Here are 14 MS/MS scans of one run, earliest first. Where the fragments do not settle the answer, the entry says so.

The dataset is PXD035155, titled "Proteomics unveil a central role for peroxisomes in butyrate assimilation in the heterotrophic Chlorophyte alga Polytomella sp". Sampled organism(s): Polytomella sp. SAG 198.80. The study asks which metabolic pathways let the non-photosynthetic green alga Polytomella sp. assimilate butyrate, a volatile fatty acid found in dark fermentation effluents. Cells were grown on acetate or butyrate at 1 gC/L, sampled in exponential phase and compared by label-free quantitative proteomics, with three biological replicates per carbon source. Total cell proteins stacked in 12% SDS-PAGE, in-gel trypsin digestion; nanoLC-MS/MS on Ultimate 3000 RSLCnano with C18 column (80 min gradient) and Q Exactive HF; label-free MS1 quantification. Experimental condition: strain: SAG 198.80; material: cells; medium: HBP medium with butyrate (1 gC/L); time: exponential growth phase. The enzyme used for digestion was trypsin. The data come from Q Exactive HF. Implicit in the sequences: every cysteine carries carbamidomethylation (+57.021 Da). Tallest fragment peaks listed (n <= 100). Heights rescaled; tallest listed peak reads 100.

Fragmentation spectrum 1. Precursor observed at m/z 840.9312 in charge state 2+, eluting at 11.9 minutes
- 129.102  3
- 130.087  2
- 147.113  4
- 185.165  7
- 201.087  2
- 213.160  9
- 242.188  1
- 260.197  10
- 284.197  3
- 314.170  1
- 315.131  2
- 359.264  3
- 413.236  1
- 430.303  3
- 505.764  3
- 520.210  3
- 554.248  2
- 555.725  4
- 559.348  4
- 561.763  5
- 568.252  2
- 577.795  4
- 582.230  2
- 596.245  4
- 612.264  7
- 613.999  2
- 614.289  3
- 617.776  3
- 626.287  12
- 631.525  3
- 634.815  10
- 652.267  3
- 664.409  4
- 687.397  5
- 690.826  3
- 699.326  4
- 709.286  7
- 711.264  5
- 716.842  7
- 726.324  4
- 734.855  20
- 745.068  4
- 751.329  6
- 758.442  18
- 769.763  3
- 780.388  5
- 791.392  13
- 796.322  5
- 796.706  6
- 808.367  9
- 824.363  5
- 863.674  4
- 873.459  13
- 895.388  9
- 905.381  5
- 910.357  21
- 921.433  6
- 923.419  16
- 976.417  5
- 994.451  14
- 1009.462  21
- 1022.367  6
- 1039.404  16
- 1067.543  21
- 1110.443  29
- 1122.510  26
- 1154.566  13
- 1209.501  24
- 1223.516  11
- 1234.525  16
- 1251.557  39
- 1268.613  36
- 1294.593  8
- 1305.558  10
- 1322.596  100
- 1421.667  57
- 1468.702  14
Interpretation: VLAENSGHDAQEAVIK
Confidence: 0.99
Mods: none | Elemental formula: C71H117N21O26 | Theoretical neutral mass: 1679.8479 Da | Precursor mass error: -0.0 ppm
Peaks accounted for:
mz,ion
129.102,y1-H2O+
130.087,y1-NH3+
147.113,y1+
185.165,a2+
201.087,AE internal
213.160,b2+
242.188,y2-H2O+
260.197,y2+
284.197,b3+
314.170,LAE internal
315.131,AEN internal
359.264,y3+
413.236,b4+
430.303,y4+
505.764,y9++
559.348,y5+
561.763,b11++
577.795,y11++
617.776,b12-NH3++
626.287,b12++
634.815,y12++
687.397,y6+
690.826,y13-NH3++
699.326,y13++
734.855,y14++
758.442,y7+
791.392,y15++
873.459,y8+
923.419,b9+
994.451,b10+
1067.543,y10+
1122.510,b11+
1154.566,y11+
1234.525,b12-NH3+
1251.557,b12+
1268.613,y12+
1294.593,a13+
1305.558,b13-NH3+
1322.596,b13+
1421.667,b14+
1468.702,y14+

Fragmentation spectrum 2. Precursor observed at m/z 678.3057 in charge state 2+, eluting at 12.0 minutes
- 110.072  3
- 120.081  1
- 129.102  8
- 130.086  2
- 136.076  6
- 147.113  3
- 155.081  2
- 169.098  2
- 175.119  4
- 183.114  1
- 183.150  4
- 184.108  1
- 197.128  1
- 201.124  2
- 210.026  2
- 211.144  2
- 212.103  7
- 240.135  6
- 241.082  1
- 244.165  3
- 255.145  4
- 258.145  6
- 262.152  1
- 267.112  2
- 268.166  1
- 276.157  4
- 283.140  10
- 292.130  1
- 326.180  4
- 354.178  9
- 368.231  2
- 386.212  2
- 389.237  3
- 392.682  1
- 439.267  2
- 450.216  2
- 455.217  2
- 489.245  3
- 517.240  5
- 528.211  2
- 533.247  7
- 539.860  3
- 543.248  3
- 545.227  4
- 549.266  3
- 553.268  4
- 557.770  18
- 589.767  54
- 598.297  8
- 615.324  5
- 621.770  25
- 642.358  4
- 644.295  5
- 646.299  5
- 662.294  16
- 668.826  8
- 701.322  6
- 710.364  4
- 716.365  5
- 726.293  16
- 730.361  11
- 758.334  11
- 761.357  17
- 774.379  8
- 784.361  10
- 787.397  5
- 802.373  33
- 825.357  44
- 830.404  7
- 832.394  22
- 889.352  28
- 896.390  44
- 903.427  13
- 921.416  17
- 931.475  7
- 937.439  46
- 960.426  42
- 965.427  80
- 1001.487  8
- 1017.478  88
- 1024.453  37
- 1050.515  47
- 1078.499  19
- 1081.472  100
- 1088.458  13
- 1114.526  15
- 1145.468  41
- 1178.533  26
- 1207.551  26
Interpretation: LPGGAAYEM(+15.99)QM(+15.99)R
Confidence: 0.90
Mods: oxidation on M9 and oxidation on M11 | Elemental formula: C56H90N16O19S2 | Theoretical neutral mass: 1354.6010 Da | Precursor mass error: -3.0 ppm
Peaks accounted for:
mz,ion
136.076,imm Y
175.119,y1+
183.150,a2+
211.144,b2+
268.166,b3+
386.212,y3-CH4SO+
450.216,y3+
533.247,y4-CH4SO+
589.767,y11-CH4SO++
621.770,y11++
662.294,y5-CH4SO+
726.293,y5+
825.357,y6-CH4SO+
889.352,y6+
896.390,y7-CH4SO+
1024.453,y9-CH4SO+
1081.472,y10-CH4SO+
1088.458,y9+
1145.468,y10+
1178.533,y11-CH4SO+

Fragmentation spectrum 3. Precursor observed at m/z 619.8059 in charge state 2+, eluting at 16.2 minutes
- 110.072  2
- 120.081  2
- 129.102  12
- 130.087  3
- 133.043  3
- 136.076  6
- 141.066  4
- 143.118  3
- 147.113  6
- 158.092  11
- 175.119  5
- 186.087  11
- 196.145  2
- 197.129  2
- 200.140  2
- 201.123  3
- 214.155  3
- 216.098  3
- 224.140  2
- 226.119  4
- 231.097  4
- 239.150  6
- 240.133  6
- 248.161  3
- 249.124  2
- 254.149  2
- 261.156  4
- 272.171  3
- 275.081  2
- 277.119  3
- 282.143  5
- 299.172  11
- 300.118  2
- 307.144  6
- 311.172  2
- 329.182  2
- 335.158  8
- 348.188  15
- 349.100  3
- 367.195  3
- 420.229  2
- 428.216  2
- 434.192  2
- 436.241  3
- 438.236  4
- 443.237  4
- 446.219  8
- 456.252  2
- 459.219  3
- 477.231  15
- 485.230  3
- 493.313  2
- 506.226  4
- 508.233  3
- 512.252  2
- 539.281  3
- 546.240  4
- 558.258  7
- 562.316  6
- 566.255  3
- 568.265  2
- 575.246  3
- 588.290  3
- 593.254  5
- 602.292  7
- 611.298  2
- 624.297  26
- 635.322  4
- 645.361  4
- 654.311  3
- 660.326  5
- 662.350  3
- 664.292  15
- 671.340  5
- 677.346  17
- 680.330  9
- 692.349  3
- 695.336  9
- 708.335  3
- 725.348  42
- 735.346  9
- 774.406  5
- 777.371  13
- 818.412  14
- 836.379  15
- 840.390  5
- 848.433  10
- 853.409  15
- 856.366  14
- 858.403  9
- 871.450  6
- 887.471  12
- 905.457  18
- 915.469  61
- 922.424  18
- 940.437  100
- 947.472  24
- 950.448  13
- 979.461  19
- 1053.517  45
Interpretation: NALSQTFESNK
Confidence: 0.99
Mods: none | Elemental formula: C52H83N15O20 | Theoretical neutral mass: 1237.5939 Da | Precursor mass error: +2.7 ppm
Peaks accounted for:
mz,ion
120.081,imm F
129.102,y1-H2O+
130.087,y1-NH3+
147.113,y1+
158.092,a2+
186.087,b2+
201.123,LS internal
216.098,SQ internal
249.124,TF internal
261.156,y2+
277.119,FE internal
282.143,b3-NH3+
299.172,b3+
311.172,LSQ-H2O internal
329.182,LSQ internal
348.188,y3+
459.219,y4-H2O+
477.231,y4+
506.226,QTFE internal
624.297,y5+
725.348,y6+
836.379,y7-NH3+
853.409,y7+
922.424,y8-H2O+
940.437,y8+
1053.517,y9+

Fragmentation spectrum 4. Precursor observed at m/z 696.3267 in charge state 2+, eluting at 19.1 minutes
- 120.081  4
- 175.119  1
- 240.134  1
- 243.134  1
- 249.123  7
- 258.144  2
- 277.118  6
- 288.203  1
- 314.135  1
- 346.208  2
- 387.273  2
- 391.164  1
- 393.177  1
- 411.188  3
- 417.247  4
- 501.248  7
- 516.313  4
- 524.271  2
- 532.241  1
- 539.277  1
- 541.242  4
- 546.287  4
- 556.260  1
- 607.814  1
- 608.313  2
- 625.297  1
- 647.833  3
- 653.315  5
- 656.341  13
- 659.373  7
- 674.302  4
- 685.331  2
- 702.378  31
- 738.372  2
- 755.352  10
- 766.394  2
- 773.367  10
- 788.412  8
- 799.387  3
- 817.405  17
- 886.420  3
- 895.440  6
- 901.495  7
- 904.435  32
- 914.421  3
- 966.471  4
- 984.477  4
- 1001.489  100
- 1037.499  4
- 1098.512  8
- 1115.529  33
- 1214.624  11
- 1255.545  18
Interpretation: FENPSDGEEVLR
Confidence: 0.99
Mods: none | Elemental formula: C59H90N16O23 | Theoretical neutral mass: 1390.6365 Da | Precursor mass error: +1.7 ppm
Peaks accounted for:
mz,ion
120.081,imm F
175.119,y1+
249.123,a2+
277.118,b2+
288.203,y2+
387.273,y3+
391.164,b3+
501.248,y9++
516.313,y4+
702.378,y6+
799.387,y7-H2O+
817.405,y7+
886.420,y8-H2O+
904.435,y8+
1001.489,y9+
1098.512,y10-NH3+
1115.529,y10+

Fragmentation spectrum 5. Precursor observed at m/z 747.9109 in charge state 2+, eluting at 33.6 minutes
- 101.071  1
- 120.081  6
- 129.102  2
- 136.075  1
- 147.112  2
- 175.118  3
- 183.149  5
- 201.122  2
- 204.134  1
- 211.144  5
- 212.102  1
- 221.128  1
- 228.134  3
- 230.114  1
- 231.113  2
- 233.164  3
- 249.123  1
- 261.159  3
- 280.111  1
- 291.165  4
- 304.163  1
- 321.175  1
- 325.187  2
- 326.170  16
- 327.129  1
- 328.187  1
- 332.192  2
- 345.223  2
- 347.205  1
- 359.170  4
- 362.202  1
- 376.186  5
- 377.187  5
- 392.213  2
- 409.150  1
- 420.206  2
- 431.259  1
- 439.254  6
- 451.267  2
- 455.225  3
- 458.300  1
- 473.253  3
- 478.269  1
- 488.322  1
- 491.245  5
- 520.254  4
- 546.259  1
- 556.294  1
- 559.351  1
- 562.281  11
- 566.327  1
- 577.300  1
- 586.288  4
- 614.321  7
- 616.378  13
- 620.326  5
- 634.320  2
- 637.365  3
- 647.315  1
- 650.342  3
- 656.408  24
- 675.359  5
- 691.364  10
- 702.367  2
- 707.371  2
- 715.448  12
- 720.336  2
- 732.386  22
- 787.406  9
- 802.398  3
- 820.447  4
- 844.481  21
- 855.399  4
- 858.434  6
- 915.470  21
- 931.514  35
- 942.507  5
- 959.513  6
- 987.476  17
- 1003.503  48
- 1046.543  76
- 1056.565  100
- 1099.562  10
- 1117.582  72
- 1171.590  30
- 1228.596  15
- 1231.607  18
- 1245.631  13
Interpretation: IPLDPNLGLAAESGK
Confidence: 0.99
Mods: none | Elemental formula: C66H111N17O22 | Theoretical neutral mass: 1493.8090 Da | Precursor mass error: -1.1 ppm
Peaks accounted for:
mz,ion
129.102,y1-H2O+
147.112,y1+
183.149,a2+
204.134,y2+
211.144,b2+
291.165,y3+
325.187,PNL internal
326.170,PLD internal
327.129,DPN internal
420.206,y4+
439.254,b4+
491.245,y5+
562.281,y6+
566.327,PNLGLA internal
650.342,b6+
675.359,y7+
691.364,y14++
732.386,y8+
820.447,b8+
959.513,y10+
1056.565,y11+
1171.590,y12+

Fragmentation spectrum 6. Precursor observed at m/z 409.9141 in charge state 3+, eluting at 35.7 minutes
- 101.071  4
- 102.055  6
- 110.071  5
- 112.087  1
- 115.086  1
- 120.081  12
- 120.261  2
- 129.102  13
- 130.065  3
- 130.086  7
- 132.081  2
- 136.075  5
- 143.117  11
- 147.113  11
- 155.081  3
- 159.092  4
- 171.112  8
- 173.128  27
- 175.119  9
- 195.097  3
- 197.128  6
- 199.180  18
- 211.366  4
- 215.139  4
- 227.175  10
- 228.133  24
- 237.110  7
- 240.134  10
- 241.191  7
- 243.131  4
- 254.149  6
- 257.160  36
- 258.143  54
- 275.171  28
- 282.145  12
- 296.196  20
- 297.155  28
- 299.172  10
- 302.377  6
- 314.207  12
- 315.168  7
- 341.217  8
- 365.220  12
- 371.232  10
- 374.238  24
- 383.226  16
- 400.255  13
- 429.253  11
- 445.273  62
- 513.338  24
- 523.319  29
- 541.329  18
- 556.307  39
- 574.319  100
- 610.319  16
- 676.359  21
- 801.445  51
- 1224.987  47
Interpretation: LLSLGGLEAVQK
Confidence: 0.99
Mods: none | Elemental formula: C55H98N14O17 | Theoretical neutral mass: 1226.7234 Da | Precursor mass error: -2.4 ppm
Peaks accounted for:
mz,ion
101.071,imm Q
102.055,imm E
129.102,y1-H2O+
130.086,y1-NH3+
143.117,LG-CO internal
147.113,y1+
171.112,LG internal
199.180,a2+
215.139,LE-CO internal
227.175,b2+
228.133,VQ internal
243.131,LE internal
257.160,y2-H2O+
258.143,y2-NH3+
275.171,y2+
296.196,b3-H2O+
299.172,AVQ internal
314.207,b3+
315.168,SLGG internal
341.217,LGGL internal
374.238,y3+
445.273,y4+
513.338,a6+
523.319,b6-H2O+
541.329,b6+
556.307,y5-H2O+
574.319,y5+
801.445,y8+

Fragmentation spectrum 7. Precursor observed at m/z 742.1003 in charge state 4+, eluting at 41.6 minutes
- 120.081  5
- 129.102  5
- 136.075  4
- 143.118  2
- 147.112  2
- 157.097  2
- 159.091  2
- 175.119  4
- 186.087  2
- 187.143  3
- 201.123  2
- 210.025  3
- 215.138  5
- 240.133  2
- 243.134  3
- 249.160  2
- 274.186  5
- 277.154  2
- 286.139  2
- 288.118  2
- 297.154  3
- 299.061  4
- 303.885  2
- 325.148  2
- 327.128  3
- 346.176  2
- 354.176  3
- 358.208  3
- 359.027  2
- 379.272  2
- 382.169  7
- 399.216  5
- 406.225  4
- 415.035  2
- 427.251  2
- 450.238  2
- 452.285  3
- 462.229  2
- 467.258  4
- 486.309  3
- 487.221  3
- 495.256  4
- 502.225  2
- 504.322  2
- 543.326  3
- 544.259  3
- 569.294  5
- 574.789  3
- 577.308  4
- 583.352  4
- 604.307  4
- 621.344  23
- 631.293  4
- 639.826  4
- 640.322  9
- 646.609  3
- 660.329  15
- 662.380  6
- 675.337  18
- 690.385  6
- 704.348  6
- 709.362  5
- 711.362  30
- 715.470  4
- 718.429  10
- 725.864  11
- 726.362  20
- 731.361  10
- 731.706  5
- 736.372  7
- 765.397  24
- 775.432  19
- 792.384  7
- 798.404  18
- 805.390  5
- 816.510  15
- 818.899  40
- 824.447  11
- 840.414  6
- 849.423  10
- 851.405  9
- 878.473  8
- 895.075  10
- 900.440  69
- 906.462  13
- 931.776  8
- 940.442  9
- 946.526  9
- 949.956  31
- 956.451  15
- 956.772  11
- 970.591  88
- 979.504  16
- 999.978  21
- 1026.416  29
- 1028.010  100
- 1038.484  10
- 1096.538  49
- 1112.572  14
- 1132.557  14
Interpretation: VGQECEAHGVVYWTAASIRDDAFEVR
Confidence: 0.99
Mods: only the fixed ones | Elemental formula: C129H193N37O42S | Theoretical neutral mass: 2964.3825 Da | Precursor mass error: -3.5 ppm
Peaks accounted for:
mz,ion
120.081,imm F
129.102,a2+
136.075,imm Y
157.097,b2+
159.091,imm W
175.119,y1+
274.186,y2+
604.307,y10++
621.344,y5+
639.826,y11++
675.337,y12++
725.864,y13++
726.362,y13++ M+1
731.361,y19+++
736.372,y6+
818.899,y14++
851.405,y7+
900.440,y15++
949.956,y16++
1028.010,y18++
1096.538,y19++

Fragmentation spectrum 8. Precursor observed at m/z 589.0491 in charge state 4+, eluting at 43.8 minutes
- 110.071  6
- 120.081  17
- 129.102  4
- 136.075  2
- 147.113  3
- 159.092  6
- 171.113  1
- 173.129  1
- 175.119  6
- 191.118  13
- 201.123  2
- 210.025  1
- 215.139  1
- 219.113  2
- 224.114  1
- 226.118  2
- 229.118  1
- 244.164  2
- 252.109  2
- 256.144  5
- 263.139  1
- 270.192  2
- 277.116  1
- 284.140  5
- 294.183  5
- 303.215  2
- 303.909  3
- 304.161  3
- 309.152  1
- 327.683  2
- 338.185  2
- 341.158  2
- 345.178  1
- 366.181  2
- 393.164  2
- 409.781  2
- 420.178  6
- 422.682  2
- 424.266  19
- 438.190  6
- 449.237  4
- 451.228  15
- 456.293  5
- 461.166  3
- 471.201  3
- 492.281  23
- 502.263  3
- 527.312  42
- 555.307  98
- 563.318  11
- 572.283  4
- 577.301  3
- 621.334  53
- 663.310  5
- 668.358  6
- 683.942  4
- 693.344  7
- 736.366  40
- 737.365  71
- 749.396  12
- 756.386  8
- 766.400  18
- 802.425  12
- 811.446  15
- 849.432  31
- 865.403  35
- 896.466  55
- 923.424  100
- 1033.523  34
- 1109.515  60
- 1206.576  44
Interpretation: AFWNHPAGPQTIHFWAPTFK
Confidence: 0.90
Mods: none | Elemental formula: C116H153N29O25 | Theoretical neutral mass: 2352.1592 Da | Precursor mass error: +3.4 ppm
Peaks accounted for:
mz,ion
110.071,imm H
120.081,imm F
129.102,y1-H2O+
147.113,y1+
159.092,imm W
191.118,a2+
219.113,b2+
226.118,PAG internal
294.183,y2+
345.178,y8+++
438.190,WNH internal
451.228,PAGPQ internal
492.281,y4+
563.318,y5+
749.396,y6+
756.386,y13-H2O++
896.466,y7+
1033.523,y8+

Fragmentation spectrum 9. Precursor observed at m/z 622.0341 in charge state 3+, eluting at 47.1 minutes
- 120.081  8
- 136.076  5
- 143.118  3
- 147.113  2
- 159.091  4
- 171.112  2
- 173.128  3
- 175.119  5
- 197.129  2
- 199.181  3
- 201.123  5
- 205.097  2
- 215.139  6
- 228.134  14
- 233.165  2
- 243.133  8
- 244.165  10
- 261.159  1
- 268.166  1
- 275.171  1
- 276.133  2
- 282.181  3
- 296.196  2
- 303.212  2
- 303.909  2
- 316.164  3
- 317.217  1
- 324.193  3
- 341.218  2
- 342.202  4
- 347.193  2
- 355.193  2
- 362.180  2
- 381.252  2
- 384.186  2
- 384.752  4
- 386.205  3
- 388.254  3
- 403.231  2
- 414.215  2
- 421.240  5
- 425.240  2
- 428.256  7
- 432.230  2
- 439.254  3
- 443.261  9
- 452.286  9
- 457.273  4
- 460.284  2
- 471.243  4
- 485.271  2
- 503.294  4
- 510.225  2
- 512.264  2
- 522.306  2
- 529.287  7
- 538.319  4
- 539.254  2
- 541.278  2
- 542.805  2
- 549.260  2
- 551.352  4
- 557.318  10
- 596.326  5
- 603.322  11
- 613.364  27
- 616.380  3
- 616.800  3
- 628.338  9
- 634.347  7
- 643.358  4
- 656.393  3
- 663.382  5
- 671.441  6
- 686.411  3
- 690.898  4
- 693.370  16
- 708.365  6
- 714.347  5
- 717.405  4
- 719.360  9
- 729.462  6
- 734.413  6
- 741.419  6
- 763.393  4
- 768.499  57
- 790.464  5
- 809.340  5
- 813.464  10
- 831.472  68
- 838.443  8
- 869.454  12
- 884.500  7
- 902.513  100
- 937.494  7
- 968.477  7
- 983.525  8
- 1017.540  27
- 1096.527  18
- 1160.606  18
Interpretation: ELLTVGGAQNLPLAVAVAK
Confidence: 0.99
Mods: none | Elemental formula: C84H146N22O25 | Theoretical neutral mass: 1863.0829 Da | Precursor mass error: -1.3 ppm
Peaks accounted for:
mz,ion
147.113,y1+
201.123,y2-NH3+
215.139,a2+
243.133,b2+
244.165,y5++
282.181,PLA internal
317.217,y3+
341.218,AVAV internal
381.252,PLAV internal
384.752,y8++
388.254,y4+
439.254,b4-H2O+
452.286,PLAVA internal
457.273,b4+
538.319,b5-H2O+
551.352,PLAVAV internal
613.364,b6+
671.441,y7+
741.419,b8+
768.499,y8+
983.525,b10+

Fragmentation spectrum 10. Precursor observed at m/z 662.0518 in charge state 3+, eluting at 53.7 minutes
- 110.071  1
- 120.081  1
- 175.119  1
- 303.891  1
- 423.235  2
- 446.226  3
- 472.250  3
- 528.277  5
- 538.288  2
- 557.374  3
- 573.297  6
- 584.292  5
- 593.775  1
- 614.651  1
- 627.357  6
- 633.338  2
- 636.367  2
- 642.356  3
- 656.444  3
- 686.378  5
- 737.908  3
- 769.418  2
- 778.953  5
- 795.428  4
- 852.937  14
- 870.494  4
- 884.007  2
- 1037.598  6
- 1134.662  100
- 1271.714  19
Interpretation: LSQVSVVHPSFFVGVLLR
Confidence: 0.90
Mods: none | Elemental formula: C94H150N24O23 | Theoretical neutral mass: 1983.1306 Da | Precursor mass error: +1.5 ppm
Peaks accounted for:
mz,ion
110.071,imm H
120.081,imm F
175.119,y1+
423.235,SVVH internal
557.374,y5+
627.357,y11-H2O++
636.367,y11++
656.444,y6+
778.953,y14++
884.007,y16-NH3++
1037.598,y9+
1134.662,y10+
1271.714,y11+

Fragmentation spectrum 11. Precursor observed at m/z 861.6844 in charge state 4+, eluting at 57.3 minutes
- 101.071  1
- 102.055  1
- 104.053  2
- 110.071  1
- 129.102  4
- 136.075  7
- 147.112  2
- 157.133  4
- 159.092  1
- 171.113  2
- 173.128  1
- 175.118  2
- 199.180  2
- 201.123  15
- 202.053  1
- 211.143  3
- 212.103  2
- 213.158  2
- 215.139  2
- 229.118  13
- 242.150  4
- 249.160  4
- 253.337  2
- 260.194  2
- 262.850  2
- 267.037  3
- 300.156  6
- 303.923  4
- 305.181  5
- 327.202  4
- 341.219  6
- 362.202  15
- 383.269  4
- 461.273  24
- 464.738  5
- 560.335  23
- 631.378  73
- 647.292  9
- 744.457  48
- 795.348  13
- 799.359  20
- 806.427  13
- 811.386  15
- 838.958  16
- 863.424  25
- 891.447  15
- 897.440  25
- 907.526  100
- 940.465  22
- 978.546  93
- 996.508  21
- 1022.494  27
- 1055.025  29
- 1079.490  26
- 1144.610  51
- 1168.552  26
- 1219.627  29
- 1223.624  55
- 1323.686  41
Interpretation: VEAM(+15.99)SIIHPNPWNKDEMLVNMAYLAVVGGTK
Confidence: 0.75
Other candidates: VEAMSIIHPNPWNKDEM(+15.99)LVNMAYLAVVGGTK 0.15
Peaks accounted for for the first candidate:
mz,ion
102.055,imm E
104.053,imm M
110.071,imm H
129.102,y1-H2O+
136.075,imm Y
147.112,y1+
159.092,imm W
171.113,AV internal
201.123,a2+
212.103,PN internal
213.158,LV internal
229.118,b2+
300.156,b3+
305.181,y3+
327.202,LVN internal
362.202,y4+
461.273,y5+
560.335,y6+
631.378,y7+
744.457,y8+
897.440,b8+
907.526,y9+
978.546,y10+
1223.624,y12+

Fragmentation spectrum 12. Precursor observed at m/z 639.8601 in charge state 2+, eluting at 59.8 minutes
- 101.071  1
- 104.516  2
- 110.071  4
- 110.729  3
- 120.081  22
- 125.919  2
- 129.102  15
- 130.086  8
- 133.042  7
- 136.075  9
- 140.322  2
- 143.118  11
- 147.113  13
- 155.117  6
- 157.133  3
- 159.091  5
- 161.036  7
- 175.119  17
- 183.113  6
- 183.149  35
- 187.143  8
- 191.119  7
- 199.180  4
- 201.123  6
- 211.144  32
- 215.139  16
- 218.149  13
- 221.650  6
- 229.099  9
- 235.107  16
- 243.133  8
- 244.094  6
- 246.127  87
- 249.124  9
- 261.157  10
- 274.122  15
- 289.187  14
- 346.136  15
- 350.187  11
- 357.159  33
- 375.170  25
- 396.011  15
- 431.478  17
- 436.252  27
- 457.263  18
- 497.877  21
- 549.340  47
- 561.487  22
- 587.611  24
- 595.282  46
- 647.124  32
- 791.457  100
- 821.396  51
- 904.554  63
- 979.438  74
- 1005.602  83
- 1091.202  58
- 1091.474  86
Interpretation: CLTLLEIFAAK
Confidence: 0.99
Mods: only the fixed ones | Elemental formula: C59H99N13O16S | Theoretical neutral mass: 1277.7053 Da | Precursor mass error: +0.2 ppm
Peaks accounted for:
mz,ion
120.081,imm F
129.102,y1-H2O+
130.086,y1-NH3+
133.042,a1+
147.113,y1+
187.143,LT-CO internal
201.123,y2-NH3+
215.139,LT internal
218.149,y2+
243.133,LE internal
246.127,a2+
261.157,IF internal
274.122,b2+
289.187,y3+
357.159,b3-H2O+
375.170,b3+
436.252,y4+
457.263,TLLE internal
549.340,y5+
791.457,y7+
904.554,y8+
1005.602,y9+

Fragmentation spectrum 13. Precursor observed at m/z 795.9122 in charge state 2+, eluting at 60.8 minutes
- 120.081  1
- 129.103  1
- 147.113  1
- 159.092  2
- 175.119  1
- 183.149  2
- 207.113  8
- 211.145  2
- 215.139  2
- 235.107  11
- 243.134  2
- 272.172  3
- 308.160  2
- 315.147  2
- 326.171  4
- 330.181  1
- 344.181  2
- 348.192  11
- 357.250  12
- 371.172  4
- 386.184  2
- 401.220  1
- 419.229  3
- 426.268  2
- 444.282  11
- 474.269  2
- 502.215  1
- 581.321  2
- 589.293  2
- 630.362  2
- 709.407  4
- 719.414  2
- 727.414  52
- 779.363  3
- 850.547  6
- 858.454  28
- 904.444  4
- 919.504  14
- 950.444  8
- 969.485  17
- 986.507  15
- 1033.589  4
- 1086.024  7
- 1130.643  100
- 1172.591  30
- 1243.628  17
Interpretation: SFLAWQMPWSPLK
Confidence: 0.99
Mods: none | Elemental formula: C78H111N17O17S | Theoretical neutral mass: 1589.8065 Da | Precursor mass error: +2.1 ppm
Peaks accounted for:
mz,ion
120.081,imm F
129.103,y1-H2O+
147.113,y1+
159.092,imm W
183.149,PL-CO internal
207.113,a2+
211.145,PL internal
235.107,b2+
315.147,WQ internal
330.181,b3-H2O+
348.192,b3+
357.250,y3+
371.172,PWS internal
386.184,AWQ internal
401.220,b4-H2O+
419.229,b4+
426.268,y4-H2O+
444.282,y4+
502.215,MPWS internal
630.362,y5+
709.407,y6-H2O+
727.414,y6+
858.454,y7+
969.485,y8-NH3+
986.507,y8+
1172.591,y9+
1243.628,y10+

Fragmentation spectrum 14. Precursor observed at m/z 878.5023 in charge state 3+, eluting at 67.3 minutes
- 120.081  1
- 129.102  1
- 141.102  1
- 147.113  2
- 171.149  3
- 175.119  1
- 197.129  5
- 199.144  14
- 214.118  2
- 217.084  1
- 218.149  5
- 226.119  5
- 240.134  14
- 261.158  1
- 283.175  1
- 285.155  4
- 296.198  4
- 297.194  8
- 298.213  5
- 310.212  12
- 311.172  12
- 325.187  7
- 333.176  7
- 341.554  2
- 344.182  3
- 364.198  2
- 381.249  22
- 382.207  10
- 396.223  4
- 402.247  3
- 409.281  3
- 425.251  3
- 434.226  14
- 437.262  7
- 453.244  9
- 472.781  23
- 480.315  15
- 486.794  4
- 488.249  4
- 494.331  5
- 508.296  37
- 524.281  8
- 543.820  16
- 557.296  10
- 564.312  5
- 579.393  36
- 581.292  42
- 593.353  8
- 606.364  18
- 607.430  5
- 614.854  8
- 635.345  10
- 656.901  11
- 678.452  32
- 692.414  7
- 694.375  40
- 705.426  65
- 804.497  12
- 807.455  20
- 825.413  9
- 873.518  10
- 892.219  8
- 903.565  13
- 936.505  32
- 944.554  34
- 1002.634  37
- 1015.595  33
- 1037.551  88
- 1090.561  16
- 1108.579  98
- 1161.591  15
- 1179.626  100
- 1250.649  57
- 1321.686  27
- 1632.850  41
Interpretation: VVVPVLAPGAVPAAAAAAATEILFTDAK
Confidence: 0.99
Mods: none | Elemental formula: C122H201N29O35 | Theoretical neutral mass: 2632.4840 Da | Precursor mass error: +0.4 ppm
Peaks accounted for:
mz,ion
120.081,imm F
129.102,y1-H2O+
147.113,y1+
171.149,a2+
197.129,VP internal
199.144,b2+
214.118,AAA internal
218.149,y2+
226.119,APG internal
240.134,PAA internal
261.158,LF internal
285.155,AAAA internal
296.198,VVP internal
298.213,b3+
310.212,PVL internal
311.172,PAAA internal
325.187,PGAV internal
333.176,y3+
344.182,TEI internal
381.249,PVLA internal
382.207,PAAAA internal
409.281,VPVL internal
434.226,y4+
453.244,PAAAAA internal
494.331,b5+
581.292,y5+
678.452,b7+
694.375,y6+
807.455,y7+
903.565,b10+
936.505,y8+
1002.634,b11+
1037.551,y9+
1090.561,y10-H2O+
1108.579,y10+
1179.626,y11+
1250.649,y12+
1321.686,y13+